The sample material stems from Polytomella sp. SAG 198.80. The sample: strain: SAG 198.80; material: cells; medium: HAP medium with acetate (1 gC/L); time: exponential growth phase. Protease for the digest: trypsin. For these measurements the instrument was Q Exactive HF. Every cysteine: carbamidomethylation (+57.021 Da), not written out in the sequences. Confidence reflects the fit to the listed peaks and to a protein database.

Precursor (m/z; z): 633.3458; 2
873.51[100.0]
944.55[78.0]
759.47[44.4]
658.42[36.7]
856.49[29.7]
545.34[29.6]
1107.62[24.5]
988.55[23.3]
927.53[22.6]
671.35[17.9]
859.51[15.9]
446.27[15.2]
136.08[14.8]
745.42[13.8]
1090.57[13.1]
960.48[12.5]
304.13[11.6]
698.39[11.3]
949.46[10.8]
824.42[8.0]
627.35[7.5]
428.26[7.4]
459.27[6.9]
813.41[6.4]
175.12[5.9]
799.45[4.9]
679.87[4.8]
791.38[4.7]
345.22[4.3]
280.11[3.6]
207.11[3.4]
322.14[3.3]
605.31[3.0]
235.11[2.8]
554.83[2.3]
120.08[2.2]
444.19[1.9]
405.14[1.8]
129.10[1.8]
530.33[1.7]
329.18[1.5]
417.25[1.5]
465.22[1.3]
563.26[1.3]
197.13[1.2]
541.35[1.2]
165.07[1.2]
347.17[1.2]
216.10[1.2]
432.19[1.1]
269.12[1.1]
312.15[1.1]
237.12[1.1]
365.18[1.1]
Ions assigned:
  175.12 y1 +R
  345.22 y3 +GI
  446.27 y4 +T
  545.34 y5 +V
  658.42 y6 +L
  759.47 y7 +T
  873.51 y8 +N
  944.55 y9 +A
  1107.62 y10 +Y
  322.14 b3 +GTY
  856.49 y8-NH3
  927.53 y9-NH3
  304.13 b3-H2O
  960.48 b10-H2O
  207.11 internal-YA-CO
  216.10 internal-NT
  235.11 internal-YA
  329.18 internal-NTL
  136.08 immonium Y
Putative peptide: GTYANTLVTGIR, very strong, 99%
Modified residues: none | Formula: C55H92N16O18 | Monoisotopic mass: 1264.6776 Da | Mass error: -0.4 ppm | Bond coverage: 9 of 11 | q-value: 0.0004 | From protein: Elongation factor Tu, chloroplastic (PPAR00522_LOCUS3207, A0A6U0UDS7) | Location: 815-826 | Neutral mass: 1264.677 Da | Residues whose order the peaks leave open: G1-T2, G10-I11